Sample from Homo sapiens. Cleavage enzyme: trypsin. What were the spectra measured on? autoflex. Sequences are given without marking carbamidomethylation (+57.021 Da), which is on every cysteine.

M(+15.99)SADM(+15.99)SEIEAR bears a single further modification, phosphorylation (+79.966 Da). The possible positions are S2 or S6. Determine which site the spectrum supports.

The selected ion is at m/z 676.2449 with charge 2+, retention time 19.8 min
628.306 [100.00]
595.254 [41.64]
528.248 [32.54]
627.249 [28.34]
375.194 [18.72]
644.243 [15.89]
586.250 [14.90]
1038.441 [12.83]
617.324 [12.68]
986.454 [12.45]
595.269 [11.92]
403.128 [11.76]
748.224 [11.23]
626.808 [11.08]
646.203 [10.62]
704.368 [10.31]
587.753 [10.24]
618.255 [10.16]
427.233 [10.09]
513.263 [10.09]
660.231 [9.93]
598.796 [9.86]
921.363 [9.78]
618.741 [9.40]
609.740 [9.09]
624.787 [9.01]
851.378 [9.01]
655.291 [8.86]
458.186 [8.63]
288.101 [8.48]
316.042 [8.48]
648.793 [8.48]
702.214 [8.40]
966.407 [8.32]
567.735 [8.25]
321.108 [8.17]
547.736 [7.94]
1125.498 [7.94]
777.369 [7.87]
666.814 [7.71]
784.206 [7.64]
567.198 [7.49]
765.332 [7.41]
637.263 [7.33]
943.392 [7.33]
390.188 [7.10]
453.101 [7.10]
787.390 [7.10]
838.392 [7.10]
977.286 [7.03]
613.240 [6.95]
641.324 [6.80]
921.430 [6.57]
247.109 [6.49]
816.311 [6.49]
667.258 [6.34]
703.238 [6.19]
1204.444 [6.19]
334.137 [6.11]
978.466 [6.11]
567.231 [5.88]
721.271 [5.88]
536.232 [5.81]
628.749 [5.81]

Ion(s) y7 at 851.378 and y8 at 966.407: match for S2, no match for S6. The modification resides on S2; written in full, M(+15.99)S(+79.97)ADM(+15.99)SEIEAR.

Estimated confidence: confident, 98%
Peak labels: 288.101: b3-H3PO4, 375.194: y3, 403.128: b4-H3PO4, 617.324: y5, 627.249: precursor-H3PO4 2+, 644.243: precursor-CH4SO 2+, 787.390: y7-CH4SO, 851.378: y7, 966.407: y8, 977.286: b8, 1204.444: y10